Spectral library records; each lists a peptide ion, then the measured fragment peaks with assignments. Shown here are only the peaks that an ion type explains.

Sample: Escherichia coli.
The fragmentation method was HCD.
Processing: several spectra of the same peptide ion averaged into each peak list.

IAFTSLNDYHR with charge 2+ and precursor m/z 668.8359
110.072 185 = Imm-H
120.082 999 = Imm-F
136.077 175 = Imm-Y
157.135 434 = a2+
173.130 71 = internal SL-CO
175.120 441 = y1+
185.130 657 = b2+
191.119 258 = internal AF-CO
201.125 55 = internal SL
219.114 166 = internal AF
221.130 203 = internal FT-CO
231.115 71 = internal FT-H2O
249.125 156 = internal FT
302.152 44 = internal AFT-H2O
312.181 109 = y2+
320.167 72 = internal AFT
332.200 107 = b3+
452.720 112 = y7++
475.245 288 = y3+
494.238 57 = y8-H2O++
503.244 161 = y8++
567.773 93 = y9-H2O++
576.780 162 = y9++
590.272 116 = y4+
603.295 65 = y10-H2O++
612.299 78 = y10++
687.292 44 = y5-NH3+
704.316 421 = y5+
817.402 316 = y6+
887.408 51 = y7-NH3+
904.433 718 = y7+
987.476 58 = y8-H2O+
988.463 50 = y8-NH3+
1005.482 673 = y8+
1135.534 50 = y9-NH3+
1152.551 380 = y9+
1223.590 135 = y10+
Match confidence: almost certain, 99%